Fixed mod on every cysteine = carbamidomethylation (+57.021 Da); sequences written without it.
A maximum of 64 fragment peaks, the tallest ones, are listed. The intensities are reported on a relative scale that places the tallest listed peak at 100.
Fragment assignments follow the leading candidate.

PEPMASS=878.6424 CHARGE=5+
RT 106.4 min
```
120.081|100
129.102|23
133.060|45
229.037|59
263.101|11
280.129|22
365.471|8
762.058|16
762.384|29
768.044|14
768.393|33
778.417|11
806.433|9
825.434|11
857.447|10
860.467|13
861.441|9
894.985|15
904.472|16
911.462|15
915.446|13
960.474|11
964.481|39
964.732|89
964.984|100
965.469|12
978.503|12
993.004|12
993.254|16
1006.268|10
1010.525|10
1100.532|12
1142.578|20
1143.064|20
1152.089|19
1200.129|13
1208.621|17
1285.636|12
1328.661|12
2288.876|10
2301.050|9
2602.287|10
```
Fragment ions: 133.060: y1; 280.129: y2; 964.481: y9; 978.503: y26+++; 1328.661: b11; 778.417: b13++; 857.447: b15++; 1142.578: b29+++; 1285.636: b33+++; 263.101: y2-NH3; 120.081: immonium F
First choice: KLQIQCVVEDDKVGTDLLEEEITKFEEHVQSVDIAAFN (prob. 0.60)
Observed mass: 4388.176 Da

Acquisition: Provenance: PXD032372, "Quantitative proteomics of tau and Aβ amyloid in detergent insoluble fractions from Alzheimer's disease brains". In terms of species, the sample is from Homo sapiens. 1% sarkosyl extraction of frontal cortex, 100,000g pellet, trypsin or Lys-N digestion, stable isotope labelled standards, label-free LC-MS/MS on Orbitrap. Sample details: material: frontal cortex; clinical group: Alzheimer's disease. The peptides come from proteins digested with Lys-N. Fragment spectra were generated by HCD and measured on Orbitrap Eclipse.